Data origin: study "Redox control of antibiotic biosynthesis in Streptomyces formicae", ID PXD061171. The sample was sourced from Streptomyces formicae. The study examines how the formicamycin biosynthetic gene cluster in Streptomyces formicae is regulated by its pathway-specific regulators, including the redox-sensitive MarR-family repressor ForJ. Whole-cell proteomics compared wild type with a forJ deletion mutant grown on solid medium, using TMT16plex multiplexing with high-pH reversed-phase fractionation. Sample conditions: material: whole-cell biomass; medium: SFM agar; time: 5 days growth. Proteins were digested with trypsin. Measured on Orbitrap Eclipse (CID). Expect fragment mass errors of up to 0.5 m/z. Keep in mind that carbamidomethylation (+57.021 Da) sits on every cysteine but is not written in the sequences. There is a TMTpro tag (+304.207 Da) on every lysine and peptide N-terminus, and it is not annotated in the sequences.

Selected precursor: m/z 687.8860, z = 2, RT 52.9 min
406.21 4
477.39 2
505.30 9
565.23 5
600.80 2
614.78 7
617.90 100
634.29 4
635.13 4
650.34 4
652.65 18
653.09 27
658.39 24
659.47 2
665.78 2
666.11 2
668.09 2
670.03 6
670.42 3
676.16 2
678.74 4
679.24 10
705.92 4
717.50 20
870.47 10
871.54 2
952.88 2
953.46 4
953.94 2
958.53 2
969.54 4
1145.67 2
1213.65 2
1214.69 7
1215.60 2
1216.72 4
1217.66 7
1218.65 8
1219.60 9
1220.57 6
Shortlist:
1) TVPDLQANGR - probable
PTMs: only the fixed ones
Chemical formula: C52[13C]7H100N16[15N]2O19
Monoisotopic mass: 1373.7588 Da
Precursor mass error: -1.0 ppm
Explained intensity: 26%
Backbone bonds with an ion: 4 of 9
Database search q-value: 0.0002
From protein: Inosine-5'-monophosphate dehydrogenase (guaB, A0A291QED6)
Species: Streptomyces formicae
Neutral mass: 1373.757 Da
Residues the ladder does not order: P3-D4, L5-Q6, A7-R10
Fragment matches:
  406.21 b1
  477.39 a2
  505.30 b2
  658.39 y6
  659.47 y6 M+1
  679.24 precursor-H2O++
  717.50 b4
  870.47 y8
  871.54 y8 M+1
  958.53 b6
  969.54 y9